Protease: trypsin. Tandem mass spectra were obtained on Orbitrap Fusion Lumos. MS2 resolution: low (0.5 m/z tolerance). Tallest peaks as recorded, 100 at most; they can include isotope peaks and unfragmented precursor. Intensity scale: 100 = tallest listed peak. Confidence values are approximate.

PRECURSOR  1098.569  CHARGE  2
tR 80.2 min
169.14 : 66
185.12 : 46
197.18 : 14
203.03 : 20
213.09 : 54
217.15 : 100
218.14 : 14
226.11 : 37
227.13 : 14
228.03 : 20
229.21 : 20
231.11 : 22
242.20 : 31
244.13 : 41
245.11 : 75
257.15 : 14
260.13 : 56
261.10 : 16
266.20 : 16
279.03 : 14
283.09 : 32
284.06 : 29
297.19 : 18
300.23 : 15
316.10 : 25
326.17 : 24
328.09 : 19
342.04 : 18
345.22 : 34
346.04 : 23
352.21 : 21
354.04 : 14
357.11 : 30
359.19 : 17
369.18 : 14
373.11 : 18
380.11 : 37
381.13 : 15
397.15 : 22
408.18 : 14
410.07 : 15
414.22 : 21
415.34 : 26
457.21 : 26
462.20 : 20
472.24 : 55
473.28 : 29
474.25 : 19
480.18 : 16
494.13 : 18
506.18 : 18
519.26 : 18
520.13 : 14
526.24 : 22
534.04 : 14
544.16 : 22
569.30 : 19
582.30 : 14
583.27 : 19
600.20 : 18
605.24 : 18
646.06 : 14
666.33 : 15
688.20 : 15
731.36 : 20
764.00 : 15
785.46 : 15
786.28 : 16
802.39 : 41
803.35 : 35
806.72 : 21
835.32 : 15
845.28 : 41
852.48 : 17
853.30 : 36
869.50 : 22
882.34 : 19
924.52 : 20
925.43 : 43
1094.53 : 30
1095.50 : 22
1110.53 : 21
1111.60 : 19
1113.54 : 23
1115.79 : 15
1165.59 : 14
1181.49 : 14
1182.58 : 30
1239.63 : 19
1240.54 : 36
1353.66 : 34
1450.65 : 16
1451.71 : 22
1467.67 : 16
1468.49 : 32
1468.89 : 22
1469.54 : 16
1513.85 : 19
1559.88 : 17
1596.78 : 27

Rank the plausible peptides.
IMAGIDKDIEGEARPQPDIK, probability 98%

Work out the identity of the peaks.
217.15: a2; 245.11: b2; 260.13: y2; 472.24: y4; 853.30: y7; 345.22: a4; 242.20: y2-H2O; 1596.78: b15; 316.10: b3; 1110.53: y10; 924.52: y8; 1239.63: y11; 583.27: b6-H2O or y5-NH3; 600.20: y5; 373.11: b4; 1467.67: y13; 1450.65: y13-NH3; 582.30: y5-H2O

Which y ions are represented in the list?
y2, y4, y5, y7, y8, y10, y11 and y13.